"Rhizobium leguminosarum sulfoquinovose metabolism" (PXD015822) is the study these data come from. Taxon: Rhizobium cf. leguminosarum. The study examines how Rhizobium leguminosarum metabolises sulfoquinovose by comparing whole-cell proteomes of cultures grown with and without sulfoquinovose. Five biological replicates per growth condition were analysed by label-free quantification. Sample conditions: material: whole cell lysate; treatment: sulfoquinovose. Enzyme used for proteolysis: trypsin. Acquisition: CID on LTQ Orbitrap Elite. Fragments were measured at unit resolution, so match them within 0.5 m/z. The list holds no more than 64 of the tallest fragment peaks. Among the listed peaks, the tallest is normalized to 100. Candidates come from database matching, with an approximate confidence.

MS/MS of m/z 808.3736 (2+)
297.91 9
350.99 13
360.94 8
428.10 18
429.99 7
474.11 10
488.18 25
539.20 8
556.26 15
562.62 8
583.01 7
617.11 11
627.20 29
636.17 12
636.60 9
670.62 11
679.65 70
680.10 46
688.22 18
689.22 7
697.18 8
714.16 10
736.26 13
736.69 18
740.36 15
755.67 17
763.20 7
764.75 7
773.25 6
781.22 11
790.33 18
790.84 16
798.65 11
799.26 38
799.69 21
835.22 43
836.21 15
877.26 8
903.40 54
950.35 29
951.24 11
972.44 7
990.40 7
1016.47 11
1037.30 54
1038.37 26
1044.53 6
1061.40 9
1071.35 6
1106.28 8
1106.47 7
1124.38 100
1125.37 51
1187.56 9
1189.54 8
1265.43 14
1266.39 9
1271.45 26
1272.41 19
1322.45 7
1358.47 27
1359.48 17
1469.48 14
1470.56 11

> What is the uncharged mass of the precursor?
A neutral mass of 1614.733 Da follows from (m/z − 1.00728) × 2.

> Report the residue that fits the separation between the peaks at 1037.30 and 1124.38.
The interval measures 87.08 and matches serine (S), residue mass 87.03.

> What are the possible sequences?
SGISFSSDFAEHGFK - confident, 99%

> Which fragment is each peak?
y3 350.99
b5-H2O 474.11
y4 488.18
y10²⁺ 562.62
y5 617.11
y11-H2O²⁺ 627.20
y11²⁺ 636.17
y12²⁺ 679.65
y6 688.22
y6 M+1 689.22
y13²⁺ 736.69
b8-H2O 763.20
y14²⁺ 764.75
b8 781.22
precursor-H2O²⁺ 799.26
y7 835.22
y7 M+1 836.21
y8 950.35
y8 M+1 951.24
y9 1037.30
y9 M+1 1038.37
y10-H2O 1106.47
y10 1124.38
y10 M+1 1125.37
b12 1265.43
b12 M+1 1266.39
y11 1271.45
y11 M+1 1272.41
b13 1322.45
y12 1358.47
y12 M+1 1359.48
b14 1469.48
b14 M+1 1470.56